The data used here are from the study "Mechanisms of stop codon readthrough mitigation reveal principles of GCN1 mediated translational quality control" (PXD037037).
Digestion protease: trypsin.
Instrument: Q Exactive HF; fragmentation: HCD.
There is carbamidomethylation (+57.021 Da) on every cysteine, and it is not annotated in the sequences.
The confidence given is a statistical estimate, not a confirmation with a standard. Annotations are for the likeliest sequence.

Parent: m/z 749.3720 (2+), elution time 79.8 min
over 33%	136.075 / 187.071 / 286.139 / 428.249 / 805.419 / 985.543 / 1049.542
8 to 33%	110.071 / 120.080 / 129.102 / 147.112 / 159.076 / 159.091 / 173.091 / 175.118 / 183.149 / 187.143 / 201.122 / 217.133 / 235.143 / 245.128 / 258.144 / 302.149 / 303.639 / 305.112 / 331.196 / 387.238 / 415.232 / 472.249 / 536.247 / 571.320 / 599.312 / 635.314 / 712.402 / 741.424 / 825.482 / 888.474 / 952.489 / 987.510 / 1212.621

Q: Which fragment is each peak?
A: 187.071 -> b2, 286.139 -> b3, 136.075 -> Y immonium, 985.543 -> y10-CH4SO, 1049.542 -> y10, 805.419 -> y8, 217.133 -> int. PF-CO, 258.144 -> a3, 536.247 -> y5, 120.080 -> F immonium, 129.102 -> y1-H2O, 159.076 -> a2, 635.314 -> y6, 741.424 -> y8-CH4SO, 245.128 -> int. PF, 147.112 -> y1, 571.320 -> y6-CH4SO, 952.489 -> y9, 302.149 -> int. PFG, 415.232 -> y4-CH4SO, 472.249 -> y5-CH4SO

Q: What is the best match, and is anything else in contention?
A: GEVYPFGIVGM(+15.99)ANK
Reliability: 0.99

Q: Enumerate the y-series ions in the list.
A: y1, y5, y6, y8, y9 and y10.

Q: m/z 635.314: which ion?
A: The identity of the m/z 635.314 peak is y6: the last 6 residues (VGMANK), charge 1+.

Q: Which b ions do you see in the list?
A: b2 and b3.

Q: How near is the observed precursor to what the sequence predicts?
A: With a calculated m/z of 749.3740, the error comes to -2.6 ppm.